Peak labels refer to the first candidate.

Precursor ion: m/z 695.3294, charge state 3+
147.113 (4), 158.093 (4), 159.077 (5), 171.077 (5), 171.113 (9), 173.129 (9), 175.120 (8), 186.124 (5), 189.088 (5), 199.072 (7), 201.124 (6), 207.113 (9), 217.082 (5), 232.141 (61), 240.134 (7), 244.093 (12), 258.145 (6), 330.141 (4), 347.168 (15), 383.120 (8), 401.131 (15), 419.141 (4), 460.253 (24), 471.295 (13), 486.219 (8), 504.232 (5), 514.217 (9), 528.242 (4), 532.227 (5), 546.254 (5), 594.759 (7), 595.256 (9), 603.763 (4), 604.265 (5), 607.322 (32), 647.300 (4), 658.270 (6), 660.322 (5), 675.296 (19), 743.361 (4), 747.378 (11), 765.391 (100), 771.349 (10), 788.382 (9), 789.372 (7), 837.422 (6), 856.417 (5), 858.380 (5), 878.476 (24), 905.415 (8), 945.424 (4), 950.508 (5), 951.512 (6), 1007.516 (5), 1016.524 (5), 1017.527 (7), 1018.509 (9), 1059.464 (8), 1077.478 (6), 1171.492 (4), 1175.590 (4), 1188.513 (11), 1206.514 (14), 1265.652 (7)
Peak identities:
ion	m/z
y1-NH3	158.093
internal AS	159.077
y1	175.120
a2	189.088
b2-H2O	199.072
b2	217.082
y2	232.141
internal KE-H2O	240.134
internal NE	244.093
internal KE	258.145
y3-NH3	330.141
y3	347.168
b4-H2O	401.131
b4	419.141
y4	460.253
a5	504.232
b5-H2O	514.217
b5	532.227
b11-H2O 2+	594.759
b11-H2O 2+ iso1	595.256
b11 2+	603.763
b11 2+ iso1	604.265
y5	607.322
b6	660.322
y7-H2O	747.378
y7	765.391
b7-H2O	771.349
b7	789.372
b8-H2O	858.380
y8	878.476
b9-H2O	945.424
y9	1007.516
b10-H2O	1059.464
b10	1077.478
b11-H2O	1188.513
b11	1206.514
Peptide candidates:
#1 ESSDIKESSNELASFIN(deam)GR [confident, 99%]
Calculated monoisotopic mass: 2082.9706 Da
Mass error: -2.0 ppm
Share of listed intensity explained: 71%
Bond coverage: 13 of 18
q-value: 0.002
Organism: Gibberella zeae
Order not shown by the fragments: E1-S2, S3-D4, S8-N10, A13-S14

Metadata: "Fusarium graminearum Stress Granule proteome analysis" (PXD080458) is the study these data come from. Organism: Fusarium graminearum. The peptides result from digestion with trypsin. The peptides were measured on Q Exactive.